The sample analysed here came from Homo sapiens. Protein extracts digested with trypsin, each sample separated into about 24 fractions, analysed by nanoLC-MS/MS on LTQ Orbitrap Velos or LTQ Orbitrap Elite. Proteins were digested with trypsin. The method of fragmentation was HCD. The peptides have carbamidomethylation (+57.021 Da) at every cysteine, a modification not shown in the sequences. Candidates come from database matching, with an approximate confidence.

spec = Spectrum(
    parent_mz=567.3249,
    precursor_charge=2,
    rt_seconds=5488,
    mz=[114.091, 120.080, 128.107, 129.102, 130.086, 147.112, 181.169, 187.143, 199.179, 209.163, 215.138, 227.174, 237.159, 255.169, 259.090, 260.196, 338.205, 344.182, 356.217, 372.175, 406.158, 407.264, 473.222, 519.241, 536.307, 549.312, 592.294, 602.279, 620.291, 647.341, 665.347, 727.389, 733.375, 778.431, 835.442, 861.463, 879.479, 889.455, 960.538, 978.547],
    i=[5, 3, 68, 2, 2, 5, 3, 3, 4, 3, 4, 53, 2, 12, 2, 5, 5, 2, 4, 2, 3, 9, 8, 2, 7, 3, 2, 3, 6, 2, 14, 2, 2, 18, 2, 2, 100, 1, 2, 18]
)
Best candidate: (+42.01)-LVTLEEFLK (firm)
Formula: C54H88N10O16 | Monoisotopic mass: 1132.6380 Da | Mass error: -2.4 ppm | Explained intensity: 91% | Bond coverage: 8 of 8 | Organism: Homo sapiens | Order taken from the database: none
Annotated peaks: 120.08 imm(F) | 128.11 a1 | 129.10 y1-H2O | 130.09 y1-NH3 | 147.11 y1 | 187.14 int. TL-CO | 215.14 int. TL | 227.17 a2 | 237.16 b2-H2O | 255.17 b2 | 259.09 int. EE | 260.20 y2 | 338.21 b3-H2O | 344.18 int. TLE | 356.22 b3 | 372.18 int. LEE | 406.16 int. EEF | 407.26 y3 | 473.22 int. TLEE | 519.24 int. LEEF | 536.31 y4 | 647.34 y5-H2O | 665.35 y5 | 727.39 b6 | 778.43 y6 | 861.46 y7-H2O | 879.48 y7 | 960.54 y8-H2O | 978.55 y8